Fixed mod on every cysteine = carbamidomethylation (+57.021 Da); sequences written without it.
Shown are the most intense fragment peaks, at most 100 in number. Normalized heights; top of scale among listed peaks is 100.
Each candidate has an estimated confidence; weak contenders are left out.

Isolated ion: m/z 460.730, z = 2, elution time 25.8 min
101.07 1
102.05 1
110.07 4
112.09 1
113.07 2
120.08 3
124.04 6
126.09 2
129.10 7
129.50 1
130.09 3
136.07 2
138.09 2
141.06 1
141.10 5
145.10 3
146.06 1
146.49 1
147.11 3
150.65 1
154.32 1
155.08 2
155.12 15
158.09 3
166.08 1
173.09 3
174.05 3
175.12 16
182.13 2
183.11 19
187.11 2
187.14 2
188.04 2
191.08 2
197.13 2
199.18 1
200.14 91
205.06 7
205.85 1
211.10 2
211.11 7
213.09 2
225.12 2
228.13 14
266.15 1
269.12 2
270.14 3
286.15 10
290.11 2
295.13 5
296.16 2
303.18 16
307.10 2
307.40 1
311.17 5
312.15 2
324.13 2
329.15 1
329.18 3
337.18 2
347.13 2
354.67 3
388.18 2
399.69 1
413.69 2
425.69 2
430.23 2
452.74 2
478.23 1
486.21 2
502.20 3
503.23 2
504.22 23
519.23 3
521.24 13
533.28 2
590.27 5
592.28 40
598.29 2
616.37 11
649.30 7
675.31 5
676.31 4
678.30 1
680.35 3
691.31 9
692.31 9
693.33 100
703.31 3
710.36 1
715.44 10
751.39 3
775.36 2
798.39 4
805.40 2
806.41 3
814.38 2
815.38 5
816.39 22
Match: NLTAW(diox)QR, high, 90%
PTMs: dioxidation on W5; Elemental formula: C39H61N13O13; Calculated mass: 919.4512 Da; Intensity explained: 58%; Bond coverage: 6 of 6; Protein's organism: Flavobacterium johnsoniae; Measured neutral mass: 919.445 Da; Residues the ladder does not order: none
Assigned peaks: 101.07 [imm. Q] | 112.09 [imm. R-NH3] | 145.10 [int TA-CO] | 155.08 [int TA-H2O] | 158.09 [y1-NH3] | 173.09 [int TA] | 175.12 [y1] | 200.14 [a2] | 211.11 [b2-NH3] | 228.13 [b2] | 286.15 [y2-NH3] | 290.11 [int AW(diox)] | 303.18 [y2] | 311.17 [b3-H2O] | 312.15 [b3-NH3] | 329.18 [b3] | 347.13 [int W(diox)Q] | 503.23 [y3-H2O] | 504.22 [y3-NH3] | 521.24 [y3] | 592.28 [y4] | 675.31 [y5-H2O] | 693.33 [y5] | 806.41 [y6]

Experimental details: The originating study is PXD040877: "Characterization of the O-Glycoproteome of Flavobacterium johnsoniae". The biological source of the sample is Flavobacterium johnsoniae UW101. Conditions of this sample: strain: UW101; material: soluble fraction; extract: SDS-PAGE gel bands, trypsin digest. The protein sample was treated with trypsin for digestion. The instrument used was Orbitrap Fusion Lumos.